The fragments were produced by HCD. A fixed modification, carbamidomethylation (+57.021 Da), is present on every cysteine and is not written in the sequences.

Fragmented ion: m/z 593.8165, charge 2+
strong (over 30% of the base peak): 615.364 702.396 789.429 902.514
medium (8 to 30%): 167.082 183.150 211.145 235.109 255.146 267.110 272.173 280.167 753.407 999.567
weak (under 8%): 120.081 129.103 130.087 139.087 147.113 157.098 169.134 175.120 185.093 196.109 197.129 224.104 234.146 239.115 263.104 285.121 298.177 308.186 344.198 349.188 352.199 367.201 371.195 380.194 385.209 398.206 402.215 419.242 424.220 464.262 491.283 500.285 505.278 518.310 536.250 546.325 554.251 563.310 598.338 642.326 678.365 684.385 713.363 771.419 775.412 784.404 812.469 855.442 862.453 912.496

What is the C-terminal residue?
The residue is arginine (R).

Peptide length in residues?
Residue count: 11.

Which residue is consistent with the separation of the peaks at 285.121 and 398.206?
Between the peaks lies a gap of 113.085, matching leucine or isoleucine (L/I), for which the residue mass is 113.084.

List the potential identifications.
[Carbamyl]-GSPLSSPVFPR
Posterior probability: 99%

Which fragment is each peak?
- 789.429: y7+
- 615.364: y5+
- 702.396: y6+
- 902.514: y8+
- 183.150: PL-CO internal
- 267.110: b3-H2O+
- 280.167: SPL-H2O internal
- 272.173: y2+
- 999.567: y9+
- 211.145: PL internal
- 255.146: y2-NH3+
- 167.082: SP-H2O internal
- 175.120: y1+
- 419.242: y3+
- 298.177: SPL internal
- 285.121: b3+
- 402.215: y3-NH3+
- 120.081: imm(F)
- 157.098: SP-CO internal
- 771.419: y7-H2O+
- 684.385: y6-H2O+
- 500.285: y9++
- 491.283: y9-H2O++
- 185.093: SP internal
- 385.209: SPLS internal
- 308.186: y5++
- 398.206: b4+
- 518.310: y4+
- 598.338: y5-NH3+
- 197.129: PV internal
- 169.134: PV-CO internal
- 344.198: PVF internal
- 380.194: b4-H2O+
- 371.195: SSPV internal

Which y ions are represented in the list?
y1, y2, y3, y4, y5, y6, y7, y8 and y9.

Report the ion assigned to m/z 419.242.
Peak m/z 419.242 -> y3+: the last 3 residues (FPR), charge 1+.